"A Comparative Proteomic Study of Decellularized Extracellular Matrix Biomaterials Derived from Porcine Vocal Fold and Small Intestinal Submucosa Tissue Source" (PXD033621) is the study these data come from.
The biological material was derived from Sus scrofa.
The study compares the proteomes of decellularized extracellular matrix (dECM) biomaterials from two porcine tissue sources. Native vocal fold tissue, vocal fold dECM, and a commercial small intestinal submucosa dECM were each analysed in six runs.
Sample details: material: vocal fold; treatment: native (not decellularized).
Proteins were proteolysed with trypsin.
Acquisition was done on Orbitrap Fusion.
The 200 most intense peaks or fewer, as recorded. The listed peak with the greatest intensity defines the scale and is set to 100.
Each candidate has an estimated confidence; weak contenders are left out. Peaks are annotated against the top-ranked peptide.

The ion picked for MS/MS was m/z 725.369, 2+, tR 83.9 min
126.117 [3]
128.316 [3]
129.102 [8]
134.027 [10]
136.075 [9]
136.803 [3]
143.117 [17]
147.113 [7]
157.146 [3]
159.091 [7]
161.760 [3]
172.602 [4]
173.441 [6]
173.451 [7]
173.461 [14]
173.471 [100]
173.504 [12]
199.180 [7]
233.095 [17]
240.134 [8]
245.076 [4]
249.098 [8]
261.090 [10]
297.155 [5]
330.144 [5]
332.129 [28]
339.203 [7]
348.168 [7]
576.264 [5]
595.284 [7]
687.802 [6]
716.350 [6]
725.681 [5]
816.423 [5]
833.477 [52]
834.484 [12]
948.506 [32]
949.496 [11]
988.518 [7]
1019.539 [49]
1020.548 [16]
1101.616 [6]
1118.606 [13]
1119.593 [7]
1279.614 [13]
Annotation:
  147.113 y1 +K
  833.477 y7
  948.506 y8 +D
  1019.539 y9 +A
  1118.606 y10 +V
  1279.614 y11 +C(cm)
  332.129 b3 +GIC(cm)
  129.102 y1-H2O
  143.117 a2
  233.095 internal C(cm)V-CO
  261.090 internal C(cm)V
  136.075 Y immonium
  834.484 y7 iso1
  1020.548 y9 iso1
Best hit: GIC(cm)VADPYEVVVK 99%
Chemical formula: C65H104N14O21S
Calculated monoisotopic mass: 1448.7221 Da
Bond coverage: 6 of 12
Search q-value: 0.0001
Measured neutral mass: 1448.723 Da
Order not fixed by the main ion series: G1-I2, P7-V12